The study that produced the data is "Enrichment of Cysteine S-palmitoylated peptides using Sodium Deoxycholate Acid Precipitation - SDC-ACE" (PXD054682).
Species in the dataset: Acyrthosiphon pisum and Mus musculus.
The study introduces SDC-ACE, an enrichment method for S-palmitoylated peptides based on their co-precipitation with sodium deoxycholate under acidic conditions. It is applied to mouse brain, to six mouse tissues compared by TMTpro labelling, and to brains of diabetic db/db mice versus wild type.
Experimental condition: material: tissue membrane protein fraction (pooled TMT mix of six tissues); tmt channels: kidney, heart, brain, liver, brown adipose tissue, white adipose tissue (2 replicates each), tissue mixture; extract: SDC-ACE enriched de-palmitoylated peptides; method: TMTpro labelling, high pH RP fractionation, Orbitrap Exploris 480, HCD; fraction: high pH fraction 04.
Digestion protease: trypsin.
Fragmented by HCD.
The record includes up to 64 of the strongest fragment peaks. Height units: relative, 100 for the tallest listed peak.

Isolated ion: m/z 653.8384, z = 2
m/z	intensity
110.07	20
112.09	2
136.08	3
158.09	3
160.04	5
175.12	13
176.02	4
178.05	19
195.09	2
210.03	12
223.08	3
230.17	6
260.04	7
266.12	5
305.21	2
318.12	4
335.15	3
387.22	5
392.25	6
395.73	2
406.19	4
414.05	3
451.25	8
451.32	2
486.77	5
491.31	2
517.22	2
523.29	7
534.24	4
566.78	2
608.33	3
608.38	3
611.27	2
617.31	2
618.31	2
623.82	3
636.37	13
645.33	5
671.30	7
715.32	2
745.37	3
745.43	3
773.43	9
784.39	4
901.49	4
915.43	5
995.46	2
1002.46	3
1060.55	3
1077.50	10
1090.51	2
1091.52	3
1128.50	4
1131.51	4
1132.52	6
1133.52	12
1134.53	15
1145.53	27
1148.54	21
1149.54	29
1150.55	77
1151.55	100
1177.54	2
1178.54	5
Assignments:
110.07	immonium H
112.09	immonium R-17
158.09	y1-17
175.12	y1
305.21	intact tag
318.12	y2-17
335.15	y2
387.22	b4^2
392.25	b1
406.19	y3
451.25	b5^2
486.77	b6^2
517.22	y4-17
523.29	b2
534.24	y4
566.78	b7^2
608.38	a3
636.37	b3
645.33	precursor-17^2
671.30	y5
745.43	a4
773.43	b4
784.39	y6
901.49	b5
915.43	y7
Best hit: [TMTpro]-SMLHQAC[Carbamidomethyl]R (prob. 99%)
Modifications: a TMTpro tag on the N-terminus and carbamidomethylation on C7
Calculated monoisotopic mass: 1305.6607 Da
Share of listed intensity explained: 26%
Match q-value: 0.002
Source protein: Cytoplasmic dynein 1 heavy chain 1 (Dync1h1, Q9JHU4)
Position in protein: 2458-2465
Organism: Mus musculus
Measured neutral mass: 1305.662 Da
Specificity: one end was not made by the enzyme